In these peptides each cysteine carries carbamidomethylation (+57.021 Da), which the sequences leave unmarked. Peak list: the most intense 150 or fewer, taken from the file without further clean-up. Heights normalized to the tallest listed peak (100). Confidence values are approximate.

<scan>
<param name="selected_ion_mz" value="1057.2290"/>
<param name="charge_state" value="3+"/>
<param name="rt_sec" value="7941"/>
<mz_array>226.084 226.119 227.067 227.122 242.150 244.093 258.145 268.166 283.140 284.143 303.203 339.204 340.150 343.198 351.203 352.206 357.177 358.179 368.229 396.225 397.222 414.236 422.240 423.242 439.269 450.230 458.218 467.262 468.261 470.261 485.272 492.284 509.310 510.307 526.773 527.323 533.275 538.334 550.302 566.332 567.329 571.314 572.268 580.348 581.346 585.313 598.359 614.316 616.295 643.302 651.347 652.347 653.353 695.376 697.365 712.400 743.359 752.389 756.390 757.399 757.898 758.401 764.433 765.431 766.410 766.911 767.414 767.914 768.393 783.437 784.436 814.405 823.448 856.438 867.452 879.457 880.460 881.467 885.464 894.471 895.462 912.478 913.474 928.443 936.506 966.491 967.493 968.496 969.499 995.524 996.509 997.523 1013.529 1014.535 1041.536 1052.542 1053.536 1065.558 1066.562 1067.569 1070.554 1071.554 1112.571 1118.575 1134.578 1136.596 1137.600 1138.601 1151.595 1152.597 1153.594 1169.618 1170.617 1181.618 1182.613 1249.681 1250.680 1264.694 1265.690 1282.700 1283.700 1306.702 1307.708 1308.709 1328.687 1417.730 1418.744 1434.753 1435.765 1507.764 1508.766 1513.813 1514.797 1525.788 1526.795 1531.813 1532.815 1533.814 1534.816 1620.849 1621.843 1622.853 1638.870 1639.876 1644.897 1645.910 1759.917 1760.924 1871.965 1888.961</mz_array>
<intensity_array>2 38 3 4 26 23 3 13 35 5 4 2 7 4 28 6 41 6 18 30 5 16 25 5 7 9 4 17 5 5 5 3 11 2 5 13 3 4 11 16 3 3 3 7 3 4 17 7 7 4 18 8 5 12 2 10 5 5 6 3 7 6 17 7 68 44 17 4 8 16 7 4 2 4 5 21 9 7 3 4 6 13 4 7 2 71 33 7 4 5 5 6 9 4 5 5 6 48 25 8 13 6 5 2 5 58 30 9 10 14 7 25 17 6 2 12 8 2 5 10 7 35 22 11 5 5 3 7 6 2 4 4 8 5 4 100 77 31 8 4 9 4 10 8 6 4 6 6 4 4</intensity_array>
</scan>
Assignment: ATLQLANAETGVIQDLPQGLAVSDLTQAFGK - 0.99
Modified residues: none
Theoretical neutral mass: 3168.6667 Da
Precursor error: -0.5 ppm
Intensity explained: 87%
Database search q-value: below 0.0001
Precursor neutral mass: 3168.665 Da
Order not shown by the fragments: A1-Q4, F29-K31
Interpreted peaks: 351.203 (y(3)), 422.240 (y(4)), 550.302 (y(5)), 651.347 (y(6)), 764.433 (y(7)), 879.457 (y(8)), 966.491 (y(9)), 1065.558 (y(10)), 1136.596 (y(11)), 1249.681 (y(12)), 1306.702 (y(13)), 1434.753 (y(14)), 1531.813 (y(15)), 766.410 (y(15)++), 1644.897 (y(16)), 1759.917 (y(17)), 414.236 (b(4)), 527.323 (b(5)), 598.359 (b(6)), 712.400 (b(7)), 783.437 (b(8)), 912.478 (b(9)), 1013.529 (b(10)), 1070.554 (b(11)), 1169.618 (b(12)), 1282.700 (b(13)), 1525.788 (b(15)), 1638.870 (b(16)), 1417.730 (y(14)-NH3), 1513.813 (y(15)-H2O), 1514.797 (y(15)-NH3), 757.898 (y(15)-NH3++), 268.166 (b(3)-H2O), 396.225 (b(4)-H2O), 509.310 (b(5)-H2O), 580.348 (b(6)-H2O), 695.376 (b(7)-NH3), 894.471 (b(9)-H2O), 895.462 (b(9)-NH3), 995.524 (b(10)-H2O), 996.509 (b(10)-NH3), 1052.542 (b(11)-H2O), 1152.597 (b(12)-NH3), 1264.694 (b(13)-H2O), 1507.764 (b(15)-H2O), 1508.766 (b(15)-NH3), 1620.849 (b(16)-H2O), 1621.843 (b(16)-NH3), 226.119 (PQ internal), 242.150 (LQ internal), 244.093 (QD internal), 258.145 (TGV internal), 283.140 (PQG internal), 339.204 (LPQ internal), 343.198 (TLQ internal), 357.177 (IQD internal), 467.262 (PQGLA internal), 470.261 (IQDL internal), 566.332 (PQGLAV internal), 227.122 (PQ internal isotope), 284.143 (PQG internal isotope), 352.206 (y(3) isotope), 358.179 (IQD internal isotope), 423.242 (y(4) isotope), 468.261 (PQGLA internal isotope), 581.346 (b(6)-H2O isotope), 652.347 (y(6) isotope), 653.353 (y(6) 2nd isotope), 758.401 (y(15)-NH3++ isotope), 765.431 (y(7) isotope), 766.911 (y(15)++ isotope), 767.414 (y(15)++ 2nd isotope), 767.914 (y(15)++ 3rd isotope), 784.436 (b(8) isotope), 880.460 (y(8) isotope), 881.467 (y(8) 2nd isotope), 913.474 (b(9) isotope), 967.493 (y(9) isotope), 968.496 (y(9) 2nd isotope), 969.499 (y(9) 3rd isotope), 1014.535 (b(10) isotope), 1066.562 (y(10) isotope), 1067.569 (y(10) 2nd isotope), 1071.554 (b(11) isotope), 1137.600 (y(11) isotope), 1138.601 (y(11) 2nd isotope), 1153.594 (b(12)-NH3 isotope), 1170.617 (b(12) isotope), 1250.680 (y(12) isotope), 1283.700 (b(13) isotope), 1307.708 (y(13) isotope), 1308.709 (y(13) 2nd isotope), 1418.744 (y(14)-NH3 isotope), 1435.765 (y(14) isotope), 1526.795 (b(15) isotope), 1532.815 (y(15) isotope), 1533.814 (y(15) 2nd isotope), 1534.816 (y(15) 3rd isotope), 1622.853 (b(16)-NH3 isotope), 1639.876 (b(16) isotope), 1645.910 (y(16) isotope), 1760.924 (y(17) isotope)

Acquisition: The sample derives from Paracoccus denitrificans PD1222. The sample: strain: PD1222; material: cells; time: mid-exponential phase; extract: SDS lysate, tryptic peptides (SP3). Digestion: trypsin. MS/MS acquired on Q Exactive.